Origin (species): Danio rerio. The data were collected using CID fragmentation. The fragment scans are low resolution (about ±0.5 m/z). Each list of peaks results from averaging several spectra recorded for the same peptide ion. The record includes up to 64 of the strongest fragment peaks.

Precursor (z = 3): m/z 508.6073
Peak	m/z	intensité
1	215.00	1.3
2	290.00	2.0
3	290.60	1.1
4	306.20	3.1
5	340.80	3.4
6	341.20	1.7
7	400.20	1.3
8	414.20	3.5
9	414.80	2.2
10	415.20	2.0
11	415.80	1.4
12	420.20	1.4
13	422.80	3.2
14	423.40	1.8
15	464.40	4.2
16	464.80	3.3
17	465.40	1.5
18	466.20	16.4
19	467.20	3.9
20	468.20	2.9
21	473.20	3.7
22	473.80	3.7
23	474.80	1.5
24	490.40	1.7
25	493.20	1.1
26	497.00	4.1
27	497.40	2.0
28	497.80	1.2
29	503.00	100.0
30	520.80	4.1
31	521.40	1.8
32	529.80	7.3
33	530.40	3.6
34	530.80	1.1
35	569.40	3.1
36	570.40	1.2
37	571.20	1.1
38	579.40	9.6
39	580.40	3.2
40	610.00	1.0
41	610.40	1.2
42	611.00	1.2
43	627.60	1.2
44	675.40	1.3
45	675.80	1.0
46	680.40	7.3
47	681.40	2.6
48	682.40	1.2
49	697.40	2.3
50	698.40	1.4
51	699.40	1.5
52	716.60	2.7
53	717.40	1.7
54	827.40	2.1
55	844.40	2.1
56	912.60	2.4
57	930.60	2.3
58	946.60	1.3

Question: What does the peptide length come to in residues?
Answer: Residue count: 13.

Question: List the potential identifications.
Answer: KPLSLSAFTLC[Carbamidomethyl]MR, 99%

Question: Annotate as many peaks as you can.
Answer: 306.20 [y2] | 422.80 [b8²⁺] | 464.40 [b9-H2O²⁺] | 466.20 [y3] | 467.20 [y3 isotope] | 503.00 [parent-H2O³⁺] | 520.80 [b10-H2O²⁺] | 529.80 [b10²⁺] | 579.40 [y4] | 580.40 [y4 isotope] | 680.40 [y5] | 681.40 [y5 isotope] | 697.40 [b7] | 827.40 [y6] | 844.40 [b8]